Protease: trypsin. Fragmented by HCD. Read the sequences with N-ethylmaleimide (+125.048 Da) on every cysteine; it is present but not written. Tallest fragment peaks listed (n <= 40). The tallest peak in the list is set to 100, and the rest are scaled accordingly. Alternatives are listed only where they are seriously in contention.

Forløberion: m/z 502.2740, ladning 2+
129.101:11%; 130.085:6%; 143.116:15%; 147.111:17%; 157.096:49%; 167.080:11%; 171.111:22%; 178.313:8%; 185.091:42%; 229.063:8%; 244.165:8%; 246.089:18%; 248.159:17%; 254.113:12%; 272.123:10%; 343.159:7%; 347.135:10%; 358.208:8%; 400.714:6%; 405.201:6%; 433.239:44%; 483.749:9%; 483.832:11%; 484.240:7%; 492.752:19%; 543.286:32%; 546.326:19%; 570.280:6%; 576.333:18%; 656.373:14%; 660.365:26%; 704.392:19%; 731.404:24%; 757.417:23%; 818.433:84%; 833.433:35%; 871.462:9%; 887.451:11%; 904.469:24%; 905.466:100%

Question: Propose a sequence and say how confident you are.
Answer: VAEQSASALK
Probability: 0.99

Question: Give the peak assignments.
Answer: 129.101 (y1-H2O), 130.085 (y1-NH3), 143.116 (a2), 147.111 (y1), 171.111 (b2), 576.333 (y6), 704.392 (y7), 833.433 (y8), 887.451 (y9-NH3), 904.469 (y9)
Likely also present: MNTIANNPK/2 at m/z 501.76, with 244.165 (y2), 246.089 (b2), 347.135 (b3), 358.208 (y3), 543.286 (y5), 656.373 (y6), 757.417 (y7), 871.462 (y8)